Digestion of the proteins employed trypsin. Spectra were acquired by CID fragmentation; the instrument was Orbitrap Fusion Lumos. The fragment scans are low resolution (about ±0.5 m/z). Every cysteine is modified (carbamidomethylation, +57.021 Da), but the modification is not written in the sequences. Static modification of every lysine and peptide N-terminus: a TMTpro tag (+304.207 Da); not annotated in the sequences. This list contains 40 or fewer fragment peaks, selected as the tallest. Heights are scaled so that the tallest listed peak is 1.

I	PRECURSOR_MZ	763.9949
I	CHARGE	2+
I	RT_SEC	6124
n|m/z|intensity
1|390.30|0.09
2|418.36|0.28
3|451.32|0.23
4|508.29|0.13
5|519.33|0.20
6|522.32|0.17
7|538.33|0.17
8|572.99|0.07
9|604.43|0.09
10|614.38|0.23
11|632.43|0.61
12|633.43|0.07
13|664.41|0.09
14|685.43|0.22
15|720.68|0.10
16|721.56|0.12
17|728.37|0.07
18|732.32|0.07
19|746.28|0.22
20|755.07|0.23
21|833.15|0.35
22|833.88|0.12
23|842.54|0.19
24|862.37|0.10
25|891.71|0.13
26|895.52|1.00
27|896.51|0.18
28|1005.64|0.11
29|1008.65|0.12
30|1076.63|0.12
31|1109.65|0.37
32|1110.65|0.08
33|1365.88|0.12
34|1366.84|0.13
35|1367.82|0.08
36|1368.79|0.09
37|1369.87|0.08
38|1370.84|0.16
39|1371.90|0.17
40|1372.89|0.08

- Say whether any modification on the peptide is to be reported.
  No, nothing to report.

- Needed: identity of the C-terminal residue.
  Residue: lysine (K).

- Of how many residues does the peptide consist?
  Peptide length = 8 residues.

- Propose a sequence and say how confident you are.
  ITLPIYAK
Est. probability: 99%

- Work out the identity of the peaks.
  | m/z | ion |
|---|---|
| 451.32 | y1 +K |
| 522.32 | y2 +A |
| 685.43 | y3 +Y |
| 895.52 | y5 +PI |
| 1008.65 | y6 +L |
| 1109.65 | y7 +T |
| 418.36 | b1 +I |
| 519.33 | b2 +T |
| 632.43 | b3 +L |
| 842.54 | b5 +PI |
| 1005.64 | b6 +Y |
| 1076.63 | b7 +A |
| 614.38 | b3-H2O |
| 390.30 | a1 |
| 604.43 | a3 |
| 755.07 | prec-H2O^2 |
| 633.43 | b3 13C |
| 896.51 | y5 13C |
| 1110.65 | y7 13C |